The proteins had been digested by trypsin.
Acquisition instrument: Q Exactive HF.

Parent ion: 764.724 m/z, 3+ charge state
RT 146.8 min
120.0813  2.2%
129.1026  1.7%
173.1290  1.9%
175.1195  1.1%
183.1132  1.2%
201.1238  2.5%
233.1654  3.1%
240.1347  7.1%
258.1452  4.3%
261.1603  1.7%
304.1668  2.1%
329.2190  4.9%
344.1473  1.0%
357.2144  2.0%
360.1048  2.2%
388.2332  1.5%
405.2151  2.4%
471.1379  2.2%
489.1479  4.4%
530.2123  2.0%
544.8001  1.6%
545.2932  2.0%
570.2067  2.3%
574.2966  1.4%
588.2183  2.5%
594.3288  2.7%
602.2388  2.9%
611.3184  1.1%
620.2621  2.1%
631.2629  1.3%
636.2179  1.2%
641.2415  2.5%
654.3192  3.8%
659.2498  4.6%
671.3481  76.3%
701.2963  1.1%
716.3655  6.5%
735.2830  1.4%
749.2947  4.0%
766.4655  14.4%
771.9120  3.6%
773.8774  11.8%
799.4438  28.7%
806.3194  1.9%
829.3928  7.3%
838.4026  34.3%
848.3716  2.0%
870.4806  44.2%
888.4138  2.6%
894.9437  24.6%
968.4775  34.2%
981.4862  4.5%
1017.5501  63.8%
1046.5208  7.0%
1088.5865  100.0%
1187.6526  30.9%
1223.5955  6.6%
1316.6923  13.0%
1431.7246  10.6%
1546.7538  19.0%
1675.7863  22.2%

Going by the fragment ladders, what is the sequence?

The neutral mass is 2291.150 Da for the 3+ precursor at m/z 764.724.

y series, C-terminal end first, starting from the mass of water plus a proton (19.018):
y1 175.1195: +156.1017 = R
y3 388.2332: +213.1137 = possibly G + R, or N + V
y(n) 574.2966: +186.0634 = possibly W, or A + D, or E + G
y(n) 671.3481: +97.0515 = P
y(n) 799.4438: +128.0957 = K
y(n) 870.4806: +71.0368 = A
y(n) 1017.5501: +147.0695 = F
y(n) 1088.5865: +71.0364 = A
y(n) 1187.6526: +99.0661 = V
y(n) 1316.6923: +129.0397 = E
y(n) 1431.7246: +115.0323 = D
y(n) 1546.7538: +115.0292 = D
y(n) 1675.7863: +129.0325 = E
End of the y ladder to MH+: 616.37 = an unassigned stretch

From the N-terminus, the b series, with one proton (1.007) as its origin:
b2 201.1238: +200.1165 = possibly L/I + S, or T + V
b3 258.1452: +57.0214 = G
b4 357.2144: +99.0692 = V

b 357.2144 plus y 1675.7863 differs from the neutral mass plus two protons by 260.16 = possibly F + L/I

Sequence with mass gaps: (200.1165 Da)GV(260.16 Da)EDDEVAFAKP(186.0634 Da)(213.1137 Da)R.

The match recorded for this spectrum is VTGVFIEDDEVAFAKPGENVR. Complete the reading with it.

200.1165 Da is VT, whose residues add up to 200.116.
260.16 Da is FI, whose residues add up to 260.152.
186.0634 Da is GE, whose residues add up to 186.064.
213.1137 Da is NV, whose residues add up to 213.111.
Calculated mass 2291.143 Da; observed 2291.150 Da.

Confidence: 99%
What each peak is: imm(F) 120.0813; a_2 173.1290; y_1 175.1195; b_2-H2O 183.1132; b_2 201.1238; internal FI-CO 233.1654; b_3-H2O 240.1347; b_3 258.1452; internal FI 261.1603; internal GVF 304.1668; a_4 329.2190; internal DEV 344.1473; b_4 357.2144; internal EDD 360.1048; y_3 388.2332; internal TGVF 405.2151; internal EDDE 489.1479; y_10++ 544.8001; y_5 574.2966; y_11++ 594.3288; y_6-NH3 654.3192; y_6 671.3481; y_13++ 716.3655; y_14++ 773.8774; y_7 799.4438; y_15-H2O++ 829.3928; y_15++ 838.4026; y_8 870.4806; y_16++ 894.9437; y_17++ 968.4775; y_9 1017.5501; y_19++ 1046.5208; y_10 1088.5865; y_11 1187.6526; y_12 1316.6923; y_13 1431.7246; y_14 1546.7538; y_15 1675.7863